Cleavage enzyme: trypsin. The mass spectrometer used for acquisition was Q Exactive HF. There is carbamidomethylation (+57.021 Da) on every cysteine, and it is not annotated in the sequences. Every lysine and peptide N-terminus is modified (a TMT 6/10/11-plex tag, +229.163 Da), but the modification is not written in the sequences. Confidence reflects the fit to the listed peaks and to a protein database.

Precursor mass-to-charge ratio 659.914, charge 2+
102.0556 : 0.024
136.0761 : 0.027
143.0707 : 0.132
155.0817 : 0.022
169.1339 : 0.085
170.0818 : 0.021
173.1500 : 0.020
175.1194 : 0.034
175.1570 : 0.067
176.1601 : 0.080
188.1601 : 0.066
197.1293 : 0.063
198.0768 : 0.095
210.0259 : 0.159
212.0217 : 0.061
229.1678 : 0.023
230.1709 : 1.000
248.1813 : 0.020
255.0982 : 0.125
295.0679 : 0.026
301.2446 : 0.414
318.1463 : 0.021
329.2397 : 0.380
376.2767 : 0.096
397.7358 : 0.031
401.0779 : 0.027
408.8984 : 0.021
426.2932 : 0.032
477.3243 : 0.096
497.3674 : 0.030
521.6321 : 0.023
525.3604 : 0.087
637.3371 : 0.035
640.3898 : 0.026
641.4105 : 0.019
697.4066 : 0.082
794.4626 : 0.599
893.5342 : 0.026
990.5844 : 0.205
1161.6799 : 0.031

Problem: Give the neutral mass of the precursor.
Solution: The value is 1317.813 Da, the product of (m/z − 1.00728) and 2.

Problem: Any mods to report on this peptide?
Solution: No, nothing to report.

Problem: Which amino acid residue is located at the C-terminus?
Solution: Lysine (K).

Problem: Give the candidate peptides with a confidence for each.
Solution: VPVPGYTK
Probability correct: 99%

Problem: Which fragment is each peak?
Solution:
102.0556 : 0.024 [?]
136.0761 : 0.027 [immonium Y]
143.0707 : 0.132 [?]
155.0817 : 0.022 [int. PG]
169.1339 : 0.085 [int. PV-CO]
170.0818 : 0.021 [?]
173.1500 : 0.020 [?]
175.1194 : 0.034 [?]
175.1570 : 0.067 [?]
176.1601 : 0.080 [?]
188.1601 : 0.066 [?]
197.1293 : 0.063 [int. PV]
198.0768 : 0.095 [?]
210.0259 : 0.159 [?]
212.0217 : 0.061 [?]
229.1678 : 0.023 [?]
230.1709 : 1.000 [tag ion]
248.1813 : 0.020 [?]
255.0982 : 0.125 [?]
295.0679 : 0.026 [?]
301.2446 : 0.414 [a1]
318.1463 : 0.021 [int. PGY]
329.2397 : 0.380 [b1]
376.2767 : 0.096 [y1]
397.7358 : 0.031 [y5++]
401.0779 : 0.027 [?]
408.8984 : 0.021 [?]
426.2932 : 0.032 [b2]
477.3243 : 0.096 [y2]
497.3674 : 0.030 [a3]
521.6321 : 0.023 [?]
525.3604 : 0.087 [b3]
637.3371 : 0.035 [?]
640.3898 : 0.026 [y3]
641.4105 : 0.019 [?]
697.4066 : 0.082 [y4]
794.4626 : 0.599 [y5]
893.5342 : 0.026 [y6]
990.5844 : 0.205 [y7]
1161.6799 : 0.031 [?]

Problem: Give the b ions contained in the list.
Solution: b1, b2 and b3.

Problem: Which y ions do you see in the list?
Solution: y1, y2, y3, y4, y5, y6 and y7.

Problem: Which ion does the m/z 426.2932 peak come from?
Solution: You are looking at b2 at m/z 426.2932, which corresponds to the first 2 residues (VP), charge 1+.

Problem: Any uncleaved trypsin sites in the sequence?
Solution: None were missed.